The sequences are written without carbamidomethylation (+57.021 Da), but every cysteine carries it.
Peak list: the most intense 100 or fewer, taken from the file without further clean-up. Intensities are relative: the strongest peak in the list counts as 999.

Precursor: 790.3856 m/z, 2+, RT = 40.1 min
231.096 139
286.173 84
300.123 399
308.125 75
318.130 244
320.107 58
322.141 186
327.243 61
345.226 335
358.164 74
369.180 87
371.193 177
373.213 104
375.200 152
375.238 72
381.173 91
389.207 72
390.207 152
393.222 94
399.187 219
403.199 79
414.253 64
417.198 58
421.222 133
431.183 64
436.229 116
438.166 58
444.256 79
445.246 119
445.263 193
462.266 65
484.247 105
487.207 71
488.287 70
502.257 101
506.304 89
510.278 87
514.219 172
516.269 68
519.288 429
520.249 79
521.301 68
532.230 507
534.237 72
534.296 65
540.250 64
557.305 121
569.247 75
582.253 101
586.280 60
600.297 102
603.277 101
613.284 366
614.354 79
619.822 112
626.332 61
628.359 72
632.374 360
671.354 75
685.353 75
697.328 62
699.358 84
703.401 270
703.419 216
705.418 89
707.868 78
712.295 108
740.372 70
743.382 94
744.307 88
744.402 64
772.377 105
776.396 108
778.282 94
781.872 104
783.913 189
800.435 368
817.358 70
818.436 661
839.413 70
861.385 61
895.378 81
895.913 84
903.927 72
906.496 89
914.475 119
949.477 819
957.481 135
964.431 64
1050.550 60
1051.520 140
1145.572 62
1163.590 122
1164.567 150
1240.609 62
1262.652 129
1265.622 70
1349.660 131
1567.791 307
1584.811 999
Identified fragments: 231.096 (b2+); 300.123 (b3-H2O+); 318.130 (b3+); 375.238 (y3+); 399.187 (b4-H2O+); 417.198 (b4+); 444.256 (y4-H2O+); 445.246 (y4-NH3+); 462.266 (y4+); 502.257 (y5-NH3+); 514.219 (b5-H2O+); 516.269 (y10-NH3++); 519.288 (y5+); 532.230 (b5+); 613.284 (b6-H2O+); 614.354 (y6-H2O+); 632.374 (y6+); 703.401 (y7+); 781.872 (precursor-NH3++); 800.435 (y8-H2O+); 818.436 (y8+); 949.477 (y9+); 1145.572 (y11-H2O+); 1163.590 (y11+); 1262.652 (y12+); 1349.660 (y13+)
Proposed peptide: TESVDVMDALGSSIR
Estimated probability: 0.99
Molecular formula: C64H110N18O26S
Error: +0.4 ppm
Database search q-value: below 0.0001
Protein: NADH-quinone oxidoreductase (nuoG, A0A0H3C8S6)
Residues: 219-233
Organism: Caulobacter vibrioides
Measured neutral mass: 1578.757 Da

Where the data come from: Sample species: Caulobacter vibrioides NA1000. Sample details: strain: NA1000; material: whole cells. Digestion protease: trypsin. For these measurements the instrument was timsTOF Pro.